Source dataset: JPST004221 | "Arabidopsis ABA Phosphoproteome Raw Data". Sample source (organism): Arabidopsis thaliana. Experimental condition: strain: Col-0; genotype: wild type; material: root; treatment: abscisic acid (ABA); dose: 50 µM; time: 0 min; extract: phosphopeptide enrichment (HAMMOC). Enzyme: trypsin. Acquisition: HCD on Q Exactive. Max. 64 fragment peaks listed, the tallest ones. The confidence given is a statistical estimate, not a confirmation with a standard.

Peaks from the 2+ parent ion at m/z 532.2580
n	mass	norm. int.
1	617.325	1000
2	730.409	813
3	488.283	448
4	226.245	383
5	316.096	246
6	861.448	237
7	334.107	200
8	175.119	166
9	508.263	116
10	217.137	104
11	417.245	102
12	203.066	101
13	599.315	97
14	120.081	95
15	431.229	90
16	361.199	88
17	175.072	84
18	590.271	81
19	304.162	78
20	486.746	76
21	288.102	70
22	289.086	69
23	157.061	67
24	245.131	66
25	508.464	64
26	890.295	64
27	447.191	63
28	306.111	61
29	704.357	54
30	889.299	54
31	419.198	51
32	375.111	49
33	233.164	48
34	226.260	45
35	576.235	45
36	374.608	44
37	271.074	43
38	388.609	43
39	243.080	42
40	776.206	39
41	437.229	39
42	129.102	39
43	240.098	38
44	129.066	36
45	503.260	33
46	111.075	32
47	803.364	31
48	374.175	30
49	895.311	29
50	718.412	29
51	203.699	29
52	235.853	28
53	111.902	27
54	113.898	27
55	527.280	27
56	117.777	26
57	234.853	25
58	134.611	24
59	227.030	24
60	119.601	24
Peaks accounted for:
m/z 175.119: y1
m/z 304.162: y2
m/z 417.245: y3
m/z 488.283: y4
m/z 617.325: y5
m/z 730.409: y6
m/z 861.448: y7
m/z 431.229: y7 2+
m/z 203.066: b2
m/z 334.107: b3
m/z 447.191: b4
m/z 576.235: b5
m/z 599.315: y5-H2O
m/z 316.096: b3-H2O
m/z 175.072: a2
m/z 306.111: a3
m/z 419.198: a4
m/z 217.137: internal-ML-CO
m/z 245.131: internal-ML
m/z 374.175: internal-MLE
Sequences that fit: {"N(+0.98)SMLEAIER": "99%"}
Modifications: deamidation on N1; Chemical formula: C43H74N12O17S; Monoisotopic mass: 1062.5016 Da; Precursor error: -0.1 ppm; Bond coverage: 7 of 8